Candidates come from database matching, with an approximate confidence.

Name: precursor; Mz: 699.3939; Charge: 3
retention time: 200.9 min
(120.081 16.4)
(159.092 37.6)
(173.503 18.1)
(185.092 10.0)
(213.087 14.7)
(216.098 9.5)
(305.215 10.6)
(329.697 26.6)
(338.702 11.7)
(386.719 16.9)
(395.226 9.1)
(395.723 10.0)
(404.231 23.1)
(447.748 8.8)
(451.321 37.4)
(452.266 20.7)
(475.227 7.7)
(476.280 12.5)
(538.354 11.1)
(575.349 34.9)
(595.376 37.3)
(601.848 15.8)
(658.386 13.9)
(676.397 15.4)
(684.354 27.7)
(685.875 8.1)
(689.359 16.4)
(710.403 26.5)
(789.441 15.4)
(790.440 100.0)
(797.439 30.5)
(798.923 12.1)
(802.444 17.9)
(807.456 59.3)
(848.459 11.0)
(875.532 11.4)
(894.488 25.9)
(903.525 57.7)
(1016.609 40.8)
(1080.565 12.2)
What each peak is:
Imm-W 159.09
int. SP 185.09
int. PD 213.09
int. TN 216.10
tag ion 305.22
y5-18^2 395.23
y5^2 404.23
y6^2 447.75
y1 451.32
b3 476.28
y2 538.35
b4 575.35
y3 595.38
b5-18 658.39
b5 676.40
y4 710.40
y5-18 789.44
b6 790.44
y12-17^2 802.44
y5 807.46
a7 875.53
y6 894.49
b7 903.53
b8 1016.61
y7 1080.57
Possible identities:
1. (tmtpro)-GGGVTNLLWSPDGSK(tmtpro), 99%
Modifications: a TMTpro tag on the N-terminus and a TMTpro tag on K15
Molecular formula: C81[13C]14H152N20[15N]4O28
Calculated mass: 2095.1559 Da
Mass error: +1.9 ppm
Backbone bonds with an ion: 12 of 14
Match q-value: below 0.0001
Protein's organism: Mus musculus
Precursor neutral mass: 2095.160 Da
Residues the ladder does not order: G1-G3

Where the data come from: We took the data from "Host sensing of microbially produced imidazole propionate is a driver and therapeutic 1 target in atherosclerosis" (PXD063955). Organism of origin: Mus musculus. Proteins were subjected to digestion with trypsin. Run on Orbitrap Fusion, fragmented with HCD.